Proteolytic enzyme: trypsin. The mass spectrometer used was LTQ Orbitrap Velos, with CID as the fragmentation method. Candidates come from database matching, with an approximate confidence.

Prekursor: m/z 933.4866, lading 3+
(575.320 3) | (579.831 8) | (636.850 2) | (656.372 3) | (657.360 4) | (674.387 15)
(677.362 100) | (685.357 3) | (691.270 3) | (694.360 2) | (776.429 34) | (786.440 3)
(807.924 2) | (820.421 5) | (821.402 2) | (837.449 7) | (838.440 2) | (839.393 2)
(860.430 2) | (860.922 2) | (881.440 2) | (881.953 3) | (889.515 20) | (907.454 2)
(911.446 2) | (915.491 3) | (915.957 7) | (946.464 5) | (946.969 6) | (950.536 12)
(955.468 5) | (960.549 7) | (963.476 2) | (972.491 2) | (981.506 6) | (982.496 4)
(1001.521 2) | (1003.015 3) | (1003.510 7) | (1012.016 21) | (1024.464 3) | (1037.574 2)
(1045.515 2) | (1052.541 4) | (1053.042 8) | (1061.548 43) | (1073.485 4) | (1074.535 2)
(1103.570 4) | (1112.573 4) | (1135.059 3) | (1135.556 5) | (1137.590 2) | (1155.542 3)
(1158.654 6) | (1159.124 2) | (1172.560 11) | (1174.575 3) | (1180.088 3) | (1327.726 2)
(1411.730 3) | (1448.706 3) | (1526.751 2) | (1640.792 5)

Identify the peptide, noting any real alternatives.
LFNSLVYISM[+15.9949]NIDNPTALVPYLER (prob. 99%)

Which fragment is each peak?
677.36 (y5) | 776.43 (y6) | 889.52 (y7) | 960.55 (y8) | 1158.65 (y10) | 579.83 (y10^2) | 636.85 (y11^2) | 694.36 (y12^2) | 807.92 (y14^2) | 881.44 (y15^2) | 981.51 (y17^2) | 1112.57 (y19^2) | 575.32 (b5) | 674.39 (b6) | 837.45 (b7) | 950.54 (b8) | 1037.57 (b9) | 1411.73 (b12) | 1526.75 (b13) | 1640.79 (b14) | 685.36 (y12-H2O^2) | 915.96 (y16-H2O^2) | 972.49 (y17-H2O^2) | 1103.57 (y19-H2O^2) | 656.37 (b6-H2O) | 657.36 (b6-NH3) | 820.42 (b7-NH3)